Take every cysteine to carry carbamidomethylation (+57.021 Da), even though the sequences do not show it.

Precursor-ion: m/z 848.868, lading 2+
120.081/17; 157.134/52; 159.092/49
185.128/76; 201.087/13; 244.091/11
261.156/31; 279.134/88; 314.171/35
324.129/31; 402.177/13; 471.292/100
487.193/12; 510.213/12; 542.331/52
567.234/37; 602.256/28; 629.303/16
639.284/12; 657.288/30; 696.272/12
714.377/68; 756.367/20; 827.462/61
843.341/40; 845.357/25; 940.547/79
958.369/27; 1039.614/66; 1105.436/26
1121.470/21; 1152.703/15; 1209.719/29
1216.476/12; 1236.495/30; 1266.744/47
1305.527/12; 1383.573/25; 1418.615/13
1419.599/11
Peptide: LAEFDFEGWHADPY
Confidence in the match: 0.99
Modifications: none
Molecular formula: C81H101N17O24
Theoretical neutral mass: 1695.7205 Da
Share of listed intensity explained: 36%
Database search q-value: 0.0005
Precursor neutral mass: 1695.721 Da
Cleavage: one end was not made by the enzyme
Order taken from the database: L1-A2, F6-E7, G8-W9, H10-D12, P13-Y14
Fragment matches: 120.081 [immonium F] | 157.134 [a2] | 159.092 [immonium W] | 185.128 [b2] | 279.134 [y2] | 314.171 [b3] | 324.129 [int. HAD] | 510.213 [int. EGWH] | 602.256 [y5] | 845.357 [y7] | 1121.470 [y9] | 1236.495 [y10] | 1383.573 [y11]

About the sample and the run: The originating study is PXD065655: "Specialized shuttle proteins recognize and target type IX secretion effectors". Sample origin: Flavobacterium johnsoniae. Sample conditions: strain: CJ1827 (streptomycin-resistant derivative of ATCC 17061); material: cell lysate; medium: Casitone Yeast Extract (CYE); extract: anti-GFP co-immunoprecipitation after DSSO cross-linking. Digest: trypsin. Source instrument: Q Exactive Plus. Processing: isotope clusters collapsed and converted to charge 1; other peaks left as measured.